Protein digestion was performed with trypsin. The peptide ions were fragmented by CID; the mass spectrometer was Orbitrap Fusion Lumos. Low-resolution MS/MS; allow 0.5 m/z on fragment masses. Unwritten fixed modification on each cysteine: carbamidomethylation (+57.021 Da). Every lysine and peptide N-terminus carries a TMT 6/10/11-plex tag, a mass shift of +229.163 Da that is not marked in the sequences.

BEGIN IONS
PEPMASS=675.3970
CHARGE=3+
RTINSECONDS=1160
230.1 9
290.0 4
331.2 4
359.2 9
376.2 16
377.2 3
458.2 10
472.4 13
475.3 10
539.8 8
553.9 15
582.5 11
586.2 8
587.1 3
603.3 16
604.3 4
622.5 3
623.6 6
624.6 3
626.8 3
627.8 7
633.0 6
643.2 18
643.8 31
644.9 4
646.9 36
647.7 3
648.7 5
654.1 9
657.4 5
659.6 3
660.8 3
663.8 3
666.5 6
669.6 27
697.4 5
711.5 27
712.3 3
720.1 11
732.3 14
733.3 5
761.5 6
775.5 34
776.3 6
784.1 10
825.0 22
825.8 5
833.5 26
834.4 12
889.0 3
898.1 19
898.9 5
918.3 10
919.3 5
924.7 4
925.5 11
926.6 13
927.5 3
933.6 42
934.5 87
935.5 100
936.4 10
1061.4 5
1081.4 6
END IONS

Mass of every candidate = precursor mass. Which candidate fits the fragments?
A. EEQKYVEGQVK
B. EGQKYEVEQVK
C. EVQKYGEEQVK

C, namely EVQKYGEEQVK.

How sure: 0.99
Peak assignments: {"y1": 376.2, "y2": 475.3, "y3": 603.3, "y4": 732.3, "y6": 918.3, "y7": 1081.4, "y8++": 720.1, "y9++": 784.1, "y10++": 833.5, "b1": 359.2, "b2": 458.2, "b3": 586.2, "b4++": 472.4, "b5++": 553.9, "b6++": 582.5, "b7++": 646.9, "b8++": 711.5, "b9++": 775.5, "b10++": 825.0, "b4-H2O": 925.5, "b4-NH3": 926.6, "a1": 331.2, "p-H2O+++": 669.6, "y1 isotope": 377.2, "b3 isotope": 587.1, "y3 isotope": 604.3, "y4 isotope": 733.3, "y6 isotope": 919.3, "b4-NH3 isotope": 927.5}